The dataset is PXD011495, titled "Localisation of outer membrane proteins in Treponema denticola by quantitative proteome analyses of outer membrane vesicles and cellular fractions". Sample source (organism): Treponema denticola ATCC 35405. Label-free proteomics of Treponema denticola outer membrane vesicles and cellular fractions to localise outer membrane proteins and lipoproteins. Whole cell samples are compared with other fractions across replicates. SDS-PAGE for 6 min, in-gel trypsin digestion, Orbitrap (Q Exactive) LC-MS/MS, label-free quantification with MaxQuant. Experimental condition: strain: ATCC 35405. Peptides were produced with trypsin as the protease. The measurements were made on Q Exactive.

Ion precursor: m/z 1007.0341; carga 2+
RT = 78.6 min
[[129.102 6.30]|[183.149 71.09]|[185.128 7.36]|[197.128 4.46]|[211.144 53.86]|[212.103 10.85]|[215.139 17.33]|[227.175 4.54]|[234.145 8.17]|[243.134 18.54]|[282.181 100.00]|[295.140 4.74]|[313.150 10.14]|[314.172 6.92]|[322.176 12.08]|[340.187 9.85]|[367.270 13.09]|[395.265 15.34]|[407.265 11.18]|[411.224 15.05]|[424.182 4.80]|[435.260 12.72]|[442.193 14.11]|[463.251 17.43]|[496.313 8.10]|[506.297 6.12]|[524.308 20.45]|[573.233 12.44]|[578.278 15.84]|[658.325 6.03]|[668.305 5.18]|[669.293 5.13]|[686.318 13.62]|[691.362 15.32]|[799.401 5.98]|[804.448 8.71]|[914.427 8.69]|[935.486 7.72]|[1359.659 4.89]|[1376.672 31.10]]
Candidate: ELPIALPNTEMLLDTQSK, probability 99%
Modified residues: none | Formula: C88H149N21O30S | Mass error: +1.8 ppm | Intensity explained: 62% | Protein match: EF-hand domain-containing protein (TDE_2178, Q73KN9) | Position in protein: 258-275 | Measured neutral mass: 2012.054 Da
Peak identities: y1-H2O at 129.102 | a2 at 215.139 | y2 at 234.145 | b2 at 243.134 | PIA internal at 282.181 | PNT-H2O internal at 295.140 | PNT internal at 313.150 | b3-H2O at 322.176 | b3 at 340.187 | LPIA internal at 395.265 | b4-H2O at 435.260 | PNTE internal at 442.193 | y4 at 463.251 | a5 at 496.313 | b5-H2O at 506.297 | b5 at 524.308 | PNTEM internal at 573.233 | y5 at 578.278 | PNTEML internal at 686.318 | y6 at 691.362 | y7 at 804.448 | y8 at 935.486 | y12 at 1376.672